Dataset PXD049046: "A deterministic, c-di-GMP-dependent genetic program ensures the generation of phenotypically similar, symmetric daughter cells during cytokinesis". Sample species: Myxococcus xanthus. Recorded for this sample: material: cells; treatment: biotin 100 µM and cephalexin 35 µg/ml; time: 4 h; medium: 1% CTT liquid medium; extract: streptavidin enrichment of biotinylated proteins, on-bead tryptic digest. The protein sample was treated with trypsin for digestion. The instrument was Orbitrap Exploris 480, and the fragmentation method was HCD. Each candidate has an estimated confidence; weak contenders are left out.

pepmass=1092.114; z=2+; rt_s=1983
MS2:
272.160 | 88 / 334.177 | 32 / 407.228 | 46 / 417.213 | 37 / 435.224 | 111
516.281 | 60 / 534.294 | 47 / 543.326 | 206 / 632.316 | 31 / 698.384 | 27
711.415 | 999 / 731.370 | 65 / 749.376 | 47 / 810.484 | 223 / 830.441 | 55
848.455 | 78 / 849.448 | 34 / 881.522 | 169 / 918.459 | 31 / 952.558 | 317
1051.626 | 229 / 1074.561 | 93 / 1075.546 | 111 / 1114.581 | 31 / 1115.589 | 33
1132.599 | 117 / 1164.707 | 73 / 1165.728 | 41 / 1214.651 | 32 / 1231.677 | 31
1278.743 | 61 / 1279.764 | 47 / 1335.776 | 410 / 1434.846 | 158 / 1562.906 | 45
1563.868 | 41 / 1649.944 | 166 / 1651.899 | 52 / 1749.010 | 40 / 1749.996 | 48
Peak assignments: y7+ = 711.415; y14+ = 1335.776; y10+ = 952.558; y11+ = 1051.626; y8+ = 810.484; y5+ = 543.326; y9+ = 881.522; y17+ = 1649.944; y15+ = 1434.846; b11+ = 1132.599; b4+ = 435.224; b3+ = 272.160; b8+ = 848.455; y12+ = 1164.707; b7-H2O+ = 731.370; y13+ = 1278.743; b5-H2O+ = 516.281; b8-H2O+ = 830.441; b7+ = 749.376; b5+ = 534.294; a4+ = 407.228; y16+ = 1562.906; y18+ = 1749.010; b4-H2O+ = 417.213; b11-H2O+ isotope = 1115.589; int VAY = 334.177; b12-NH3+ = 1214.651; b12+ = 1231.677; b11-H2O+ = 1114.581
Putative peptide: TVAYVSQVGNLVAAVPAPGLTR
How sure: secure
Alternative assignments: none
Modified residues: none | Elemental formula: C98H163N27O29 | Calculated monoisotopic mass: 2182.2110 Da | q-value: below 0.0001 | From protein: Chorismate synthase (aroC, A0AAE6KSR8) | Position in protein: 152-173 | Precursor neutral mass: 2182.213 Da | Stretches of unproven order: T1-A3, P16-A17, P18-R22